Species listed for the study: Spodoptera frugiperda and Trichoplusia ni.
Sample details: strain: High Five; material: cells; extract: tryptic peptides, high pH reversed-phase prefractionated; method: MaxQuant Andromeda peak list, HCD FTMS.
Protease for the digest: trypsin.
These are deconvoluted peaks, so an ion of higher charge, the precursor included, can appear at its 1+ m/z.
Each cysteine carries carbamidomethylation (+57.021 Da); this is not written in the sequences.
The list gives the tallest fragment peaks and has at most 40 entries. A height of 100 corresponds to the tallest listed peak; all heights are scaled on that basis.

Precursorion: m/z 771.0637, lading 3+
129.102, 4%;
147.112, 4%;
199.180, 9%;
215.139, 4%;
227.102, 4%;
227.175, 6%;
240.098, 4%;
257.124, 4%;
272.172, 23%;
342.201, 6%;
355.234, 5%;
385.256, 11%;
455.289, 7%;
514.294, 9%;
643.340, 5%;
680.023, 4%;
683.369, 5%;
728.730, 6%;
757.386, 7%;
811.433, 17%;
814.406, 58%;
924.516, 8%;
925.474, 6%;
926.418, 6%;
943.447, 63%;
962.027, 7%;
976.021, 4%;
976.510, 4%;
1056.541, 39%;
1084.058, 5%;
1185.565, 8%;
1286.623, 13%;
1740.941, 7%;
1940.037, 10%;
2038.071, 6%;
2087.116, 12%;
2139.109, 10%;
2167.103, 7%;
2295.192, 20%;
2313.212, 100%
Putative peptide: LLQQAEQLTTEIEGNEELPR
Conf.: 99%
Molecular formula: C98H163N27O37; Calculated mass: 2310.1703 Da; Error: -0.5 ppm; Share of listed intensity explained: 56%; Backbone bonds with an ion: 15 of 19; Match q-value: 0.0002
Matched peaks: 272.172 -> y2, 385.256 -> y3, 514.294 -> y4, 643.340 -> y5, 757.386 -> y6, 814.406 -> y7, 943.447 -> y8, 1056.541 -> y9, 1185.565 -> y10, 1286.623 -> y11, 227.175 -> b2, 355.234 -> b3, 683.369 -> b6, 811.433 -> b7, 924.516 -> b8, 926.418 -> y8-NH3, 199.180 -> a2, 215.139 -> internal LT, 257.124 -> internal QQ